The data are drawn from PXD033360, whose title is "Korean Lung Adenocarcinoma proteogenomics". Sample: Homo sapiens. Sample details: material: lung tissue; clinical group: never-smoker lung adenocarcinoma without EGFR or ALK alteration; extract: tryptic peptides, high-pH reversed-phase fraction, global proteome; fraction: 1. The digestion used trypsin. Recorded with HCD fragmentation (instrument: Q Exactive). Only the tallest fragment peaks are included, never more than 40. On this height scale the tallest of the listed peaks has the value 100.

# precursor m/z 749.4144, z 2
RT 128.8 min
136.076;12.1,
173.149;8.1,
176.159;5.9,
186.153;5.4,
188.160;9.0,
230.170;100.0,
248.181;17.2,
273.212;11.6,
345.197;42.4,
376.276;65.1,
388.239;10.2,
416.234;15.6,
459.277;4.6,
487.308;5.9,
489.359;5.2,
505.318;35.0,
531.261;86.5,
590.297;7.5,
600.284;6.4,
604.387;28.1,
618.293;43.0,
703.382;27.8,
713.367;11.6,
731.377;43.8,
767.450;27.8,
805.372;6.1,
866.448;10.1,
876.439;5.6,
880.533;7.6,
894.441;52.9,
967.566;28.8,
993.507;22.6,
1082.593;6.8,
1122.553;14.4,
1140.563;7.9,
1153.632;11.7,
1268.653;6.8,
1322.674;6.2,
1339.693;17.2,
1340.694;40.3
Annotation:
376.276 → y1 +K(tmt)
505.318 → y2 +E
604.387 → y3 +V
767.450 → y4 +Y
880.533 → y5 +L
967.566 → y6 +S
1082.593 → y7 +D
1153.632 → y8 +A
345.197 → b1 +(tmt)-D
416.234 → b2 +A
531.261 → b3 +D
618.293 → b4 +S
731.377 → b5 +L
894.441 → b6 +Y
993.507 → b7 +V
1122.553 → b8 +E
487.308 → y2-18
600.284 → b4-18
713.367 → b5-18
388.239 → a2
590.297 → a4
703.382 → a5
866.448 → a6
136.076 → imm(Y)
230.170 → cleaved tag
Proposed peptide: (tmt)-DADSLYVEK(tmt) (almost certain)
Share of listed intensity explained: 82%
Backbone bonds with an ion: 8 of 8